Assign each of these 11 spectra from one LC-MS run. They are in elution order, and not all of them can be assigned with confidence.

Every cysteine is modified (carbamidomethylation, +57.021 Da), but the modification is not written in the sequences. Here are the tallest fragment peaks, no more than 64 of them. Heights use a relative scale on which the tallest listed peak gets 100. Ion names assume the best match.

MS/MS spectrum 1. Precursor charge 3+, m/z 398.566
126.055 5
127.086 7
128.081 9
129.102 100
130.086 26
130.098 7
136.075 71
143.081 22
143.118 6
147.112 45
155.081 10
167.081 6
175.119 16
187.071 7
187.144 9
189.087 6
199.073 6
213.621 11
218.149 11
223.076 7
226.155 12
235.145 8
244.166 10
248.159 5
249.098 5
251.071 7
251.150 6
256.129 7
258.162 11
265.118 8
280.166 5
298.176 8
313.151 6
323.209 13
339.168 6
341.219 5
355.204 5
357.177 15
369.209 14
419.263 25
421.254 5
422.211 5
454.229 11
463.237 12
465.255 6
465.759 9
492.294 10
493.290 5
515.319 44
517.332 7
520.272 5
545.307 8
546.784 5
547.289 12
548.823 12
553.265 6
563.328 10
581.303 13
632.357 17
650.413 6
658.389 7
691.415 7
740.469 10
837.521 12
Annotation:
147.112 → y1 +K
218.149 → y2 +A
515.319 → y5 +PSL
258.162 → y5++
740.469 → y7 +PK
837.521 → y8 +P
419.263 → y8++
548.823 → y11++ +GTT
155.081 → b2 +PG
256.129 → b3 +T
357.177 → b4 +T
454.229 → b5 +P
129.102 → y1-H2O
130.086 → y1-NH3
339.168 → b4-H2O
127.086 → a2
280.166 → internal PSL-H2O
298.176 → internal PSL
323.209 → internal PPK
Proposed peptide: PGTTPPKPSLAK
Conf.: 90%
Matched intensity: 46%
Bonds covered: 8 of 11
Neutral mass: 1192.676 Da

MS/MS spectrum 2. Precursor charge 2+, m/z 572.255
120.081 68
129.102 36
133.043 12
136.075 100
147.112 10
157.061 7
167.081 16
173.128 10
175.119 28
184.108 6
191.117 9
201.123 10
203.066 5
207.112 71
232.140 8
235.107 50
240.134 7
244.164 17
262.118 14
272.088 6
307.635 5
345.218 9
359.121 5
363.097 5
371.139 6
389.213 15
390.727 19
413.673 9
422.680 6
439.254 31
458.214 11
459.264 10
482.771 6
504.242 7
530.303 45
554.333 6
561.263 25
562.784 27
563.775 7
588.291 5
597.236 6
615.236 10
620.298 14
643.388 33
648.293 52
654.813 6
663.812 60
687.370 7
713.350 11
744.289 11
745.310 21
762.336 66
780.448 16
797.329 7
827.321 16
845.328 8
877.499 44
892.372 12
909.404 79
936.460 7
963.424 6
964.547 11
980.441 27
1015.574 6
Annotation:
175.119 → y1 +R
389.213 → y3 +VD
504.242 → y4 +D
561.263 → y5 +G
648.293 → y6 +S
762.336 → y7 +N
909.404 → y8 +F
980.441 → y9 +A
235.107 → b2 +YA
745.310 → y7-NH3
892.372 → y8-NH3
207.112 → a2
262.118 → internal FN
120.081 → imm. F
136.075 → imm. Y
Proposed peptide: YAFNSGDVDR
Conf.: 99%
Matched intensity: 49%
Bonds covered: 8 of 9
Neutral mass: 1142.495 Da
Peptide ends: one end was not made by the enzyme

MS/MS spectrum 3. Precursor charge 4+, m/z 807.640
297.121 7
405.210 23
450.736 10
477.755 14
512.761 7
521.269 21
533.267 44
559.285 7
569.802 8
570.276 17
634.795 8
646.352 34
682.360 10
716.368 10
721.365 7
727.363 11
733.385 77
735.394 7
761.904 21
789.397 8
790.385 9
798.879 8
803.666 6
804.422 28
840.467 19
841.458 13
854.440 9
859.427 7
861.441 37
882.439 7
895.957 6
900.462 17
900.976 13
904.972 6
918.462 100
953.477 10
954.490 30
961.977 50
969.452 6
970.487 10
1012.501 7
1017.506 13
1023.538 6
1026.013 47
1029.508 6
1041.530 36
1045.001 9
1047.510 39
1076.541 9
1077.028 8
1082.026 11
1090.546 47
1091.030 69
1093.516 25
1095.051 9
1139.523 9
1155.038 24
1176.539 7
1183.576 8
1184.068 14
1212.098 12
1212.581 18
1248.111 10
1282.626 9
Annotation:
405.210 → y3 +TER
533.267 → y4 +Q
646.352 → y5 +L
733.385 → y6 +S
804.422 → y7 +A
861.441 → y8 +G
918.462 → y9 +G
1047.510 → y10 +E
1176.539 → y11 +E
1045.001 → y19++
1093.516 → y20++ +P
559.285 → b5
727.363 → b7 +PA
840.467 → b8 +L
954.490 → b9 +N
477.755 → b9++
1041.530 → b10 +S
521.269 → b10++
569.802 → b11++ +P
761.904 → b14++ +VER
961.977 → b18++
1026.013 → b19++ +Q
1090.546 → b20++ +E
1155.038 → b21++ +E
1183.576 → b22++ +G
1212.098 → b23++ +G
716.368 → y6-NH3
900.462 → y9-H2O
450.736 → y9-H2O++
1029.508 → y10-H2O
1023.538 → b10-H2O
512.761 → b10-NH3++
895.957 → b17-NH3++
953.477 → b18-NH3++
1017.506 → b19-NH3++
1082.026 → b20-NH3++
1184.068 → b22++ iso1
Proposed peptide: SDSLRPALNSPVERPSTDQEEGGASLQTER at M+1
Conf.: 99%
Matched intensity: 74%
Bonds covered: 17 of 29
Neutral mass: 3226.531 Da (M+1 peak)

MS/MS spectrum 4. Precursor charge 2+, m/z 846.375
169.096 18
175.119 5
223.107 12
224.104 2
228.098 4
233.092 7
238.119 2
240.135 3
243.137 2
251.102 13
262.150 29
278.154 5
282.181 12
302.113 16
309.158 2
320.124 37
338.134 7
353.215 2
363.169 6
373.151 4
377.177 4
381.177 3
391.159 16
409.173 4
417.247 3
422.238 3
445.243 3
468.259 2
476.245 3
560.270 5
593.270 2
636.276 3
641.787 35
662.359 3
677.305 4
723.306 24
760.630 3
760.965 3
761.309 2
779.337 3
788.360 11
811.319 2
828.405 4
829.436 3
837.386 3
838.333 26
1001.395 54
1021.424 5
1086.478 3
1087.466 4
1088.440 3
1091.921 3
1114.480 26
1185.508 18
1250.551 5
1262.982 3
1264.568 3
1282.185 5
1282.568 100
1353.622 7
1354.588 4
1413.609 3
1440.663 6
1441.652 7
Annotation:
175.119 → y1 +R
262.150 → y2 +S
377.177 → y3 +D
476.245 → y4 +V
636.276 → y5 +C
723.306 → y6 +S
838.333 → y7 +D
1001.395 → y8 +Y
1114.480 → y9 +L
1185.508 → y10 +A
1282.568 → y11 +P
641.787 → y11++
677.305 → y12++ +A
251.102 → b2 +YS
338.134 → b3 +S
409.173 → b4 +A
1264.568 → y11-H2O
233.092 → b2-H2O
320.124 → b3-H2O
391.159 → b4-H2O
223.107 → a2
381.177 → a4
169.096 → internal AP
240.135 → internal APA
282.181 → internal PAL
353.215 → internal APAL
445.243 → internal PALY
560.270 → internal PALYD
Proposed peptide: YSSAPALYDSCVDSR at M+1
Conf.: 99%
Matched intensity: 76%
Bonds covered: 13 of 14
Source protein: Zinc finger CCCH type, antiviral 1 (Zc3hav1, G3HH79)
Organism: Cricetulus griseus
Neutral mass: 1690.735 Da (M+1 peak)

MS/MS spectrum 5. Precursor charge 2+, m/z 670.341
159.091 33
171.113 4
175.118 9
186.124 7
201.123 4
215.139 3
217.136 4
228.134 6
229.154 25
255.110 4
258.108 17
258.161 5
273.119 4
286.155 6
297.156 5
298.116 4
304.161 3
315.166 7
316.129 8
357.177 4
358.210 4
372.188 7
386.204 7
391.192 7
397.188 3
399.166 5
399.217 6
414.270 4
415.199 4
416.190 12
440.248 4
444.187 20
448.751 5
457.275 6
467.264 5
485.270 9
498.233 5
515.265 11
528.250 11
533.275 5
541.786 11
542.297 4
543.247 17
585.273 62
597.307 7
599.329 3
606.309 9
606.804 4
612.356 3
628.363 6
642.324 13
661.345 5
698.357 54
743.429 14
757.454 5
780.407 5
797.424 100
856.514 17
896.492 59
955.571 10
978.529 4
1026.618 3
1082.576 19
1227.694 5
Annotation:
175.118 → y1 +R
304.161 → y2 +E
391.192 → y3 +S
528.250 → y4 +H
585.273 → y5 +G
698.357 → y6 +L
797.424 → y7 +V
399.217 → y7++
896.492 → y8 +V
448.751 → y8++
1082.576 → y9 +W
541.786 → y9++
606.309 → y10++ +E
258.108 → b3 +GAE
444.187 → b4 +W
642.324 → b6 +VV
533.275 → y9-NH3++
597.307 → y10-H2O++
416.190 → a4
171.113 → internal LG
258.161 → internal WV-CO
286.155 → internal WV
298.116 → internal EW-H2O
316.129 → internal EW
397.188 → internal EWV-H2O
415.199 → internal EWV
159.091 → imm. W
Proposed peptide: GAEWVVLGHSER
Conf.: 99%
Matched intensity: 67%
Bonds covered: 10 of 11
Neutral mass: 1338.667 Da
Peptide ends: one end was not made by the enzyme

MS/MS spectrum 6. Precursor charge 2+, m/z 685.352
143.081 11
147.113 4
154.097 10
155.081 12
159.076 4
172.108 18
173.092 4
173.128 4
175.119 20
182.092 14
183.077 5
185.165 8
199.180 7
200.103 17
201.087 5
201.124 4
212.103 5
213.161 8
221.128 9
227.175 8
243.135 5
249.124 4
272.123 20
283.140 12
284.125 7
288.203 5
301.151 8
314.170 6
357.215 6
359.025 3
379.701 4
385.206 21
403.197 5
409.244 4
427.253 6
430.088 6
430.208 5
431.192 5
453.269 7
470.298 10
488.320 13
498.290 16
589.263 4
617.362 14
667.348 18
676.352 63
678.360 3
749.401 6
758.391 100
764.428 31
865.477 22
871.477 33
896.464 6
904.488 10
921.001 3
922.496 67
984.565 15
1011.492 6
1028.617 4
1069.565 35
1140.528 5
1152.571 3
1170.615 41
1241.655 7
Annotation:
175.119 → y1 +R
288.203 → y2 +L
488.320 → y4 +SI
617.362 → y5 +E
764.428 → y6 +F
865.477 → y7 +T
922.496 → y8 +G
1069.565 → y9 +F
1170.615 → y10 +T
1241.655 → y11 +A
200.103 → b2 +QA
301.151 → b3 +T
904.488 → y8-H2O
182.092 → b2-H2O
183.077 → b2-NH3
283.140 → b3-H2O
284.125 → b3-NH3
430.208 → b4-H2O
431.192 → b4-NH3
589.263 → b6-NH3
172.108 → a2
676.352 → prec-H2O++
155.081 → internal AT-H2O
159.076 → internal GT
173.092 → internal AT
173.128 → internal SI-CO
199.180 → internal IL-CO
201.124 → internal SI
221.128 → internal TF-CO
227.175 → internal IL
249.124 → internal TF
Proposed peptide: QATFGTFESILR
Conf.: 99%
Matched intensity: 56%
Bonds covered: 10 of 11
Source protein: Cytoskeleton-associated protein 4 isoform X2 (Ckap4, A0A9J7F639)
Organism: Cricetulus griseus
Neutral mass: 1368.689 Da
Peptide ends: one end was not made by the enzyme

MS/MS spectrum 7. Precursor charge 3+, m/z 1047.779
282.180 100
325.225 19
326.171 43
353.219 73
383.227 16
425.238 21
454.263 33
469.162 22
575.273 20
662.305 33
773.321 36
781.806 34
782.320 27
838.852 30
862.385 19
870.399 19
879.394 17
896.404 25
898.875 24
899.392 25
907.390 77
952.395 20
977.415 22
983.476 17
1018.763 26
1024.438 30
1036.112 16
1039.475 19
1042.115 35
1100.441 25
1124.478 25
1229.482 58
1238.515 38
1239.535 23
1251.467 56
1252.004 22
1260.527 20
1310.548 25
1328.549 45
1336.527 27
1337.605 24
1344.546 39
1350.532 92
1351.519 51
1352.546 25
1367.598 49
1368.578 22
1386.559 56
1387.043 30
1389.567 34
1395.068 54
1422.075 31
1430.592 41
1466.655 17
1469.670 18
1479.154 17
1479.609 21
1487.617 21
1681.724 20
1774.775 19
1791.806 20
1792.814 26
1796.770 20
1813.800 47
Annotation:
575.273 → y5
662.305 → y6 +S
862.385 → y8 +EA
977.415 → y9 +D
1124.478 → y10 +F
1238.515 → y11 +N
1367.598 → y12 +E
1466.655 → y13 +V
1813.800 → y16 +PD(na)L
907.390 → y16++
1344.546 → y24++
1395.068 → y25++ +T
1430.592 → y26++ +A
282.180 → b3 +APL
353.219 → b4 +A
454.263 → b5 +T
870.399 → b9
1100.441 → b11 +DD
1229.482 → b12 +E
1328.549 → b13 +V
1774.775 → b17
1350.532 → y12-NH3
1796.770 → y16-NH3
898.875 → y16-NH3++
1386.559 → y25-NH3++
1422.075 → y26-NH3++
1310.548 → b13-H2O
325.225 → a4
1042.115 → prec-NH3+++
326.171 → internal EVP
383.227 → internal PLAT
Proposed peptide: APLATGEDDDDEVPDLVENFDEASKNEAN with a sodium ion in place of a proton (+21.982 Da); the site is not settled
Conf.: 90%
Neutral mass: 3140.315 Da

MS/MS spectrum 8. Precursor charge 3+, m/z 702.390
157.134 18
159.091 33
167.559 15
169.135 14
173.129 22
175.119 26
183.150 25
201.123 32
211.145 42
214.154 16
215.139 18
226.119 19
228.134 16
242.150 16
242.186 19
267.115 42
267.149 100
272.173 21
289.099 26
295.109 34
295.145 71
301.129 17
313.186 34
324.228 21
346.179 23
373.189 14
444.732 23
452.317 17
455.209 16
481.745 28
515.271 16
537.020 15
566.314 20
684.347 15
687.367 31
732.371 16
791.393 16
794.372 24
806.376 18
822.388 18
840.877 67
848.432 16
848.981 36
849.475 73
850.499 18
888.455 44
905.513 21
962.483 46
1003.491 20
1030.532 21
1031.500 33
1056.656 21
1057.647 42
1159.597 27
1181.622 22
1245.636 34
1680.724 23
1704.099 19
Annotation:
791.393 → y7
888.455 → y8 +P
444.732 → y8++
1245.636 → y11 +PM(ox)L
687.367 → y12++ +K
848.981 → y15++ +PLL
905.513 → y16++ +L
295.145 → b2 +FF
267.149 → a2
324.228 → internal LPL
373.189 → internal KPM(ox)
Proposed peptide: FFLPLLKPM(ox)LPPNTFQGK at M+1
Conf.: 80%
Neutral mass: 2104.148 Da (M+1 peak)

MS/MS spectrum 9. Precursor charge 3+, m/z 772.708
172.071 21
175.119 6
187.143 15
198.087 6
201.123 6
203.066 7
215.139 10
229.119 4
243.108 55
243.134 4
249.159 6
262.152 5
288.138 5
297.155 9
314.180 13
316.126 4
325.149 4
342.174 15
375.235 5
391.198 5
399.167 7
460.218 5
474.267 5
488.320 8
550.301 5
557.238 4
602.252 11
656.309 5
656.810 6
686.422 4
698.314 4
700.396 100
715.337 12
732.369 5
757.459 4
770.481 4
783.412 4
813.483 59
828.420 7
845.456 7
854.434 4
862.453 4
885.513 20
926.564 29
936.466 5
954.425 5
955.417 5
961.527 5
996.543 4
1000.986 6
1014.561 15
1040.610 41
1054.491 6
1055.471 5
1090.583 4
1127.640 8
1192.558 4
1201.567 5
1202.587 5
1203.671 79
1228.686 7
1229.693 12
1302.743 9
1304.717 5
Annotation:
1090.583 → y9
1203.671 → y10 +L
1304.717 → y11 +T
936.466 → y15++
1000.986 → y16++ +E
203.066 → b2 +SD
686.422 → y6-NH3
854.434 → y14-NH3++
Proposed peptide: SDLEM(ox)QYETLQ(deam)EELMALKK
Conf.: 45%
Neutral mass: 2315.102 Da

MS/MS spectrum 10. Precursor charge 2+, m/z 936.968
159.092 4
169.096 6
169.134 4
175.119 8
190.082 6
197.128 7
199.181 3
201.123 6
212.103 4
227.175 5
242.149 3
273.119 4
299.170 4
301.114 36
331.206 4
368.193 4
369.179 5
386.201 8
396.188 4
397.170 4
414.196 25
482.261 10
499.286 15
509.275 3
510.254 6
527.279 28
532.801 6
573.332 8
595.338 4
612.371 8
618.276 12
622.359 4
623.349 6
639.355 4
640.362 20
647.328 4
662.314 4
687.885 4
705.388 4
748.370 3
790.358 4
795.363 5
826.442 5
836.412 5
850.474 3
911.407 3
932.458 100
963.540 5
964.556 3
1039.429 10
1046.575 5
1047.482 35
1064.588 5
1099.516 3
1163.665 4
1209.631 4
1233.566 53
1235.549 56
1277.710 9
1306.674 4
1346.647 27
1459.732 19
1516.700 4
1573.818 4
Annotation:
175.119 → y1 +R
331.206 → y3 +VG
647.328 → y6 +GMQ
748.370 → y7 +T
932.458 → y9 +PS
1047.482 → y10 +D
1233.566 → y11 +W
1346.647 → y12 +L
1459.732 → y13 +L
301.114 → b3 +N(deam)GQ
414.196 → b4 +I
527.279 → b5 +L
640.362 → b6 +L
826.442 → b7 +W
396.188 → b4-H2O
397.170 → b4-NH3
509.275 → b5-H2O
510.254 → b5-NH3
622.359 → b6-H2O
273.119 → a3
386.201 → a4
499.286 → a5
612.371 → a6
199.181 → internal IL-CO
227.175 → internal IL
242.149 → internal QI
299.170 → internal GQI
159.092 → imm. W
Proposed peptide: N(deam)GQILLWDPSTGMQVGR
Conf.: 90%
Other possibilities: NGQ(deam)ILLWDPSTGMQVGR, probability 10%
Localization is not certain.
Matched intensity: 65%
Bonds covered: 10 of 16
Source protein: Notchless protein homolog 1 (Nle1, A0A9J7GD12)
Organism: Cricetulus griseus
Neutral mass: 1871.921 Da

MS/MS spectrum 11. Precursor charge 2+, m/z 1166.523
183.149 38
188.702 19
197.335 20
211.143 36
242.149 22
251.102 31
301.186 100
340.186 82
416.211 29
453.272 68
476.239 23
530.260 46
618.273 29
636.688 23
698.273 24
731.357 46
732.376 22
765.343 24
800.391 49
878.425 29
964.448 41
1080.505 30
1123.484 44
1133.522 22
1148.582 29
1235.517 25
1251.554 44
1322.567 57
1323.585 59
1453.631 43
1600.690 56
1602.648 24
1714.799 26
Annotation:
301.186 → y3 +PGK
416.211 → y4 +D
530.260 → y5 +N
800.391 → y8 +GNV
1123.484 → y10 +CY
1251.554 → y11 +Q
1322.567 → y12 +A
1453.631 → y13 +M
1600.690 → y14 +F
618.273 → b5
731.357 → b6 +L
878.425 → b7 +F
1080.505 → b9 +MA
251.102 → a2
183.149 → internal PL-CO
211.143 → internal PL
340.186 → internal PLE
453.272 → internal PLEL
Proposed peptide: DYPLELFMAQCYGNVNDPGK at M+1
Conf.: 99%
Matched intensity: 68%
Bonds covered: 10 of 19
Neutral mass: 2331.031 Da (M+1 peak)

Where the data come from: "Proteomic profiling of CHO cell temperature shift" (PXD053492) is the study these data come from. Source species: Cricetulus griseus. Conditions of this sample: strain: CHO-K1 (monoclonal antibody producing); material: cells; medium: SFM-II; treatment: temperature shift to 31 °C. Protease: trypsin. For these measurements the instrument was Orbitrap Eclipse and fragmentation was done by HCD.